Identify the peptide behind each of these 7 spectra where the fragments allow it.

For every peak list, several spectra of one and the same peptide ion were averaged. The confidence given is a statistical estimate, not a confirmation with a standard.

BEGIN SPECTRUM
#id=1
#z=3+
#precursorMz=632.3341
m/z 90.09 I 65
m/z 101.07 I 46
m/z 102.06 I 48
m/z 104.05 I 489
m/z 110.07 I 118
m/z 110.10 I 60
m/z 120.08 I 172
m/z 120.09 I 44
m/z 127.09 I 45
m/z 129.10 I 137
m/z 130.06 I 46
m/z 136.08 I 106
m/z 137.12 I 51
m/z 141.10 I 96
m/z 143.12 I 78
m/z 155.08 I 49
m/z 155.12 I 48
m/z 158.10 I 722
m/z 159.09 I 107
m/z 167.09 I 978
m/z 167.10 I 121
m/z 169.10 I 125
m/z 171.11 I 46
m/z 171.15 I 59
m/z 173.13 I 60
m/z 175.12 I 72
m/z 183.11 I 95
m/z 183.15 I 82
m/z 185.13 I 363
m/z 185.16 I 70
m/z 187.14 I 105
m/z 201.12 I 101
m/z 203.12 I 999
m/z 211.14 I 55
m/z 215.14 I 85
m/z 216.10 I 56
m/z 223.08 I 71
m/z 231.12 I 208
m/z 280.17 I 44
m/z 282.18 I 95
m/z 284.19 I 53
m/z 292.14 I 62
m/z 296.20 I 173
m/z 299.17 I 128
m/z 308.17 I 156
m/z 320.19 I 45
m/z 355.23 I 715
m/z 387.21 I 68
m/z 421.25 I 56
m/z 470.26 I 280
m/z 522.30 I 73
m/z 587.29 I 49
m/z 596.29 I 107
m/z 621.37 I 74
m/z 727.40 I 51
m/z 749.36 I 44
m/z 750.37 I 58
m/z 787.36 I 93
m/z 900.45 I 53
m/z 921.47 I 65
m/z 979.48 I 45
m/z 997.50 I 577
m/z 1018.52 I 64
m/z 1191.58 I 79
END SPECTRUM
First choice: MVVTLIHPIAM[Carbamidomethyl]DDGLR[Carbamidomethyl]
Match probability: 45%
Alternative assignments: PAARFNAEVDEPRPGLR 20%; MVVTLIH[Carbamidomethyl]PIAMDDGLR[Carbamidomethyl] 5%
Fragment ions (top candidate): 104.05 = immonium M | 110.07 = immonium H | 203.12 = a2 | 231.12 = b2

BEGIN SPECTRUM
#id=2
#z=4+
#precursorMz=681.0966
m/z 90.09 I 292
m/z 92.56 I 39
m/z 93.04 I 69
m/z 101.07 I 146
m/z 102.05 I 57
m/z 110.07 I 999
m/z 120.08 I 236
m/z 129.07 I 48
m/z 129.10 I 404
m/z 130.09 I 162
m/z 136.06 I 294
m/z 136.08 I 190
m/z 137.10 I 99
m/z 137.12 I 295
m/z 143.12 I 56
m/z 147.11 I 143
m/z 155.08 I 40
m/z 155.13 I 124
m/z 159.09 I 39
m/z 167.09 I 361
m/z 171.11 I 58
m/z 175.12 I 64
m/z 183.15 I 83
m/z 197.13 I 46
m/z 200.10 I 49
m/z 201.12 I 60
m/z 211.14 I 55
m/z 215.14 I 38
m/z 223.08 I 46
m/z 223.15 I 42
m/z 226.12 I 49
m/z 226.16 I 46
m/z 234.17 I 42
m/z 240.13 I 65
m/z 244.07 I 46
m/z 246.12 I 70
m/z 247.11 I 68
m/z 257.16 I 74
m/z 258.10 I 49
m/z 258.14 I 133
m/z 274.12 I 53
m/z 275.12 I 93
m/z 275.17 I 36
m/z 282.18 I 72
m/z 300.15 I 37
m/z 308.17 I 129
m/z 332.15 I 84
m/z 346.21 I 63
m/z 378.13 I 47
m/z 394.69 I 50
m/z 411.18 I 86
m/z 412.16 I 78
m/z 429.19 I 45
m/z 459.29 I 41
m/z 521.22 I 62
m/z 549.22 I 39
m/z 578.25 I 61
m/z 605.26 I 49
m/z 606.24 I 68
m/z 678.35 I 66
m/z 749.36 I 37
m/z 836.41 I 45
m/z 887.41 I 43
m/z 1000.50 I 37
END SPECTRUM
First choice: QYHH[Carbamidomethyl]PLAIHLDHHTKFDDIAQK
Match probability: 85%
Modifications: carbamidomethylation on H4
Fragment ions: 101.07 = a1 | 110.07 = immonium H | 120.08 = immonium F | 129.10 = y1-H2O | 130.09 = y1-NH3 | 136.08 = immonium Y | 147.11 = y1 | 183.15 = internal PL-CO | 200.10 = internal AQ | 211.14 = internal PL | 257.16 = y2-H2O | 258.14 = y2-NH3 | 274.12 = b2-H2O | 275.12 = internal HH | 275.17 = y2 | 282.18 = internal PLA | 300.15 = internal DIA | 332.15 = internal HH[Carbamidomethyl] | 346.21 = y3 | 378.13 = internal FDD | 411.18 = b3-H2O | 412.16 = b3-NH3 | 429.19 = b3 | 459.29 = y4 | 605.26 = b4-H2O | 606.24 = b4-NH3 | 678.35 = b16^3 | 836.41 = y7 | 887.41 = b7-NH3 | 1000.50 = b8-NH3

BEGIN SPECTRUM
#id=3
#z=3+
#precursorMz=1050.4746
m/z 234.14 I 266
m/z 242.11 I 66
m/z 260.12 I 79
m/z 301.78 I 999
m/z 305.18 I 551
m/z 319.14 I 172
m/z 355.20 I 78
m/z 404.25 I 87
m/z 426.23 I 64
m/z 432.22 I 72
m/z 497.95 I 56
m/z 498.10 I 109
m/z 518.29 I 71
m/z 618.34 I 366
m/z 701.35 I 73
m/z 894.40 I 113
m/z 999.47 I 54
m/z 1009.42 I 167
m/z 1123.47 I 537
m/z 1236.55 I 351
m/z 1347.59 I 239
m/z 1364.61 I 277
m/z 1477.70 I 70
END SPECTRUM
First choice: TASLAQEGAT[Phospho]SSAVGFNIQLNDC[Carbamidomethyl]DTNVASK
Match probability: 30%
Alternative assignments: TASLAQEGATS[Phospho]SAVGFNIQLNDC[Carbamidomethyl]DTNVASK 30%; TASLAQEGATSS[Phospho]AVGFNIQLNDC[Carbamidomethyl]DTNVASK 25%
The site of the modification is ambiguous.
Fragment ions (top candidate): 234.14 = y2 | 242.11 = b3-H2O | 260.12 = b3 | 305.18 = y3 | 319.14 = internal GFN | 355.20 = b4-H2O | 404.25 = y4 | 426.23 = b5-H2O | 432.22 = internal GFNI | 518.29 = y5 | 701.35 = b7 | 894.40 = y8 | 999.47 = b11-H3PO4 | 1009.42 = y9 | 1123.47 = y10 | 1236.55 = y11 | 1347.59 = y12-NH3 | 1364.61 = y12 | 1477.70 = y13

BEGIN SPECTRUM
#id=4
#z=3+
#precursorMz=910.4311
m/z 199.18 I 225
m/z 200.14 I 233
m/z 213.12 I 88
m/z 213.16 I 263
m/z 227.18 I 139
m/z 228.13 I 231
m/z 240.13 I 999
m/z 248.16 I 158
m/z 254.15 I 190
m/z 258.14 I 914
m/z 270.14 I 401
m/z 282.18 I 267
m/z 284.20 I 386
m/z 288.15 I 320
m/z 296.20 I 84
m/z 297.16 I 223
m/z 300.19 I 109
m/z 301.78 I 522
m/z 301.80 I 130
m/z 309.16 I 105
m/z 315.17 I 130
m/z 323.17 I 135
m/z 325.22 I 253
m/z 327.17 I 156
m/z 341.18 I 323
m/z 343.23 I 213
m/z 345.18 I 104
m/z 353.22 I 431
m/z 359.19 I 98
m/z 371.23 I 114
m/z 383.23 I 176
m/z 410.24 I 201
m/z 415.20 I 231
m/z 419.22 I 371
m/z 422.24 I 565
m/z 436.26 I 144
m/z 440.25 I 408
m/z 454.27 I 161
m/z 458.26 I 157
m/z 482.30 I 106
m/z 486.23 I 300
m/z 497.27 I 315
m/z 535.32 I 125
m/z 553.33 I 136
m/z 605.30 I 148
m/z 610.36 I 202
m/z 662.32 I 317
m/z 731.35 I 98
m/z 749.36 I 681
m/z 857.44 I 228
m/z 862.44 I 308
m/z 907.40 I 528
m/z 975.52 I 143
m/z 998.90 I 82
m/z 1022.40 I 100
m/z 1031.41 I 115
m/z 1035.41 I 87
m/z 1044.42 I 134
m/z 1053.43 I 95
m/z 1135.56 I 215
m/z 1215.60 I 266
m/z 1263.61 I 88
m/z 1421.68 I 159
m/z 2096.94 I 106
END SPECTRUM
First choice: VATVSLPRS[Phospho]CAAAGTEC[Carbamidomethyl]LISGWGNTK
Match probability: 50%
Alternative assignments: VATVSLPRSCAAAGT[Phospho]EC[Carbamidomethyl]LISGWGNTK 20%; VATVS[Phospho]LPRSCAAAGTEC[Carbamidomethyl]LISGWGNTK 10%; VAT[Phospho]VSLPRSCAAAGTEC[Carbamidomethyl]LISGWGNTK 5%
The site of the modification is ambiguous.
Fragment ions (top candidate): 240.13 = internal ISG-H2O | 248.16 = y2 | 254.15 = b3-H2O | 258.14 = internal ISG | 270.14 = internal TVS-H2O | 282.18 = internal VSL-H2O | 288.15 = internal TVS | 300.19 = internal VSL | 343.23 = a4 | 345.18 = y3-NH3 | 353.22 = b4-H2O | 359.19 = internal ATVS | 371.23 = b4 | 419.22 = y4 | 440.25 = b5-H2O | 458.26 = b5 | 553.33 = b6-H2O | 605.30 = y5 | 662.32 = y6 | 731.35 = y7-H2O | 749.36 = y7 | 862.44 = y8 | 975.52 = y9 | 1135.56 = y10

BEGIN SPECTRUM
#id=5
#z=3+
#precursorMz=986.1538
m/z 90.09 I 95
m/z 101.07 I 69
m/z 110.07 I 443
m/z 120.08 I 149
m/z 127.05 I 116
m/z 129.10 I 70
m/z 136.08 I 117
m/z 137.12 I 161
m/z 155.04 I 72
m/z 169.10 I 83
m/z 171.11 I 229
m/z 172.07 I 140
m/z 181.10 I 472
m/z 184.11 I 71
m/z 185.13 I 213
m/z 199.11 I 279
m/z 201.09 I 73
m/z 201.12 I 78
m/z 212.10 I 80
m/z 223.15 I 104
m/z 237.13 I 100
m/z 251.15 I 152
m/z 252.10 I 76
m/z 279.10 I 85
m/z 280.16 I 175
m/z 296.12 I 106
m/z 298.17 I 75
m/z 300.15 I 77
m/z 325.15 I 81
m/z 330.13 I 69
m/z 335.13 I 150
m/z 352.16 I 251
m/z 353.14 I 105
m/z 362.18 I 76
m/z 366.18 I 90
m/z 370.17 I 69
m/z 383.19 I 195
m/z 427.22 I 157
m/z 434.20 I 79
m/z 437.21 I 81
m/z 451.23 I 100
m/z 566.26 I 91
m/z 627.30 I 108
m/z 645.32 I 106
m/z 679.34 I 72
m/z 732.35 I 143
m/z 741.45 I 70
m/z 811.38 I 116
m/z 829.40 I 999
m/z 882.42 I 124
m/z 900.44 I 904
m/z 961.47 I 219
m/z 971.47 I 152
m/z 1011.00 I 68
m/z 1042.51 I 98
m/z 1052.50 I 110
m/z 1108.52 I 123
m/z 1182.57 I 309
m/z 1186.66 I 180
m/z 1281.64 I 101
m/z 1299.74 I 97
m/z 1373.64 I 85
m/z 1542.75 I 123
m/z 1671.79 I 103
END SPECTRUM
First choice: GNPTVEA[Trimethyl]EVHLEGGFVGM[Oxidation]AAAPSGASTGSR[Trimethyl]
Match probability: 60%
Fragment ions: 110.07 = immonium H | 120.08 = immonium F | 155.04 = b2-NH3 | 172.07 = b2 | 252.10 = b3-NH3 | 352.16 = b4-H2O | 353.14 = b4-NH3 | 370.17 = b4 | 451.23 = b5-H2O | 679.34 = b13-H2O^2 | 811.38 = y18-NH3^2

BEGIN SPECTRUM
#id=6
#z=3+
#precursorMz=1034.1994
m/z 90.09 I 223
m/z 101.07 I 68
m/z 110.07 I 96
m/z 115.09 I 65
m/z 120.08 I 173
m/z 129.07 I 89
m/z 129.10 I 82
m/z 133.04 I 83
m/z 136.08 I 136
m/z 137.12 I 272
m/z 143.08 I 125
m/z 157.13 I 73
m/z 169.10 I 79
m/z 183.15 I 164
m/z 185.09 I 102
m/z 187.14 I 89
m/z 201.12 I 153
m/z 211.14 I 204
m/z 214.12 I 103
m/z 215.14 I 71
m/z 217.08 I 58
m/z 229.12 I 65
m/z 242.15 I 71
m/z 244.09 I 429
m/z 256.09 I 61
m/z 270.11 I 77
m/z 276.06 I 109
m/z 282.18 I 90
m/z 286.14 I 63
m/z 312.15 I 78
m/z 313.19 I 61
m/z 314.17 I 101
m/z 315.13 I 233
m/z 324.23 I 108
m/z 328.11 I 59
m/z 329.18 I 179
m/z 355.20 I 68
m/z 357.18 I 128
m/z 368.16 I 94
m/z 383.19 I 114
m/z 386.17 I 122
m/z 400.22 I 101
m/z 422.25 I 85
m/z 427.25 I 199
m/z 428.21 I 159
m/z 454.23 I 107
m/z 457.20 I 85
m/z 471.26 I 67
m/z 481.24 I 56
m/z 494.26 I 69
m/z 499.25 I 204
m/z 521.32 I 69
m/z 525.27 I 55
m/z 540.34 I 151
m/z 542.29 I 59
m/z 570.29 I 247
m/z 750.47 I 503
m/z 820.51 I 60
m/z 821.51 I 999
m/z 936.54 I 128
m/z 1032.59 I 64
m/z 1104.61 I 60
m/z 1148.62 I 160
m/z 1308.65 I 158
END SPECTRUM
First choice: AGDIAAAIGLK[Label:13C(6)15N(2)]DVTTGDTLC[Carboxymethyl]DPDAPIILER[Label:13C(6)15N(4)]
Match probability: 90%
Modifications: a heavy SILAC label on K11, carboxymethylation on C20 and a heavy SILAC label on R30
Fragment ions: 101.07 = a2 | 115.09 = internal AA-CO | 129.07 = b2 | 143.08 = internal AA | 169.10 = internal AP | 183.15 = internal PI-CO | 187.14 = internal TL-CO | 201.12 = internal VT | 211.14 = internal PI | 214.12 = internal AAA | 215.14 = internal TL | 217.08 = internal DT | 229.12 = internal DI | 242.15 = internal AIG | 244.09 = b3 | 282.18 = internal API | 286.14 = internal GDI | 313.19 = internal AAIG | 314.17 = y2 | 324.23 = internal PII | 328.11 = internal DPD | 329.18 = a4 | 357.18 = b4 | 400.22 = a5 | 422.25 = internal GLK[Label:13C(6)15N(2)]D | 427.25 = y3 | 428.21 = b5 | 471.26 = a6 | 481.24 = b6-H2O | 494.26 = internal PDAPI | 499.25 = b6 | 540.34 = y4 | 542.29 = a7 | 570.29 = b7 | 750.47 = y6 | 821.51 = y7 | 936.54 = y8 | 1104.61 = b12 | 1148.62 = y10

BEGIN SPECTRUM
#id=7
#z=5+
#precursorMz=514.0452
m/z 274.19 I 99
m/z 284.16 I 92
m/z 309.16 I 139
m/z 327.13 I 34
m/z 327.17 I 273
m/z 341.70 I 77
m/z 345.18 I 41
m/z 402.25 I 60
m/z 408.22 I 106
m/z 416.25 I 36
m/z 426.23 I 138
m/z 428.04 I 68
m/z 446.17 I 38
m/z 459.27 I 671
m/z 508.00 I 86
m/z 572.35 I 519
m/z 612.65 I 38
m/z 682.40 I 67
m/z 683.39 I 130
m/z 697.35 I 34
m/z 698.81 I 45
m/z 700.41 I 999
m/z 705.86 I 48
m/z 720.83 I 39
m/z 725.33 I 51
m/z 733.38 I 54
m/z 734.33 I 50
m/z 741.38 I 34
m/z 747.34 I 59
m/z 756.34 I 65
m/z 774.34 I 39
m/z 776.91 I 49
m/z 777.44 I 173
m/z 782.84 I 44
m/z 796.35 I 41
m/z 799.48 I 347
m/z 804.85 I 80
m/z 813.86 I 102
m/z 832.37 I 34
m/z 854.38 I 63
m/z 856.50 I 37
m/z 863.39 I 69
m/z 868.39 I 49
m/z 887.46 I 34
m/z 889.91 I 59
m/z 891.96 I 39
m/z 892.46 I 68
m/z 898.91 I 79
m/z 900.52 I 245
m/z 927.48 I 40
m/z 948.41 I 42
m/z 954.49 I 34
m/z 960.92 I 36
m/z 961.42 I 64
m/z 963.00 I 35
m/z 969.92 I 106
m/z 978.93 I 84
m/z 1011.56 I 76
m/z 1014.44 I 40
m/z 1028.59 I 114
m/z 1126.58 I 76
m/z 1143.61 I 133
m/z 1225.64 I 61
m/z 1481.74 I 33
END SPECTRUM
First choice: GEVVNAACAVDAGS[Phospho]VDQTVQLGQVR
Match probability: 90%
Modifications: phosphorylation on S14
Fragment ions: 274.19 = y2 | 402.25 = y3 | 459.27 = y4 | 572.35 = y5 | 683.39 = y6-NH3 | 700.41 = y6 | 799.48 = y7 | 900.52 = y8 | 1011.56 = y9-NH3 | 1028.59 = y9 | 1126.58 = y10-NH3 | 1143.61 = y10

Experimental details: The specimen is from Escherichia coli. Peptide fragmentation: HCD.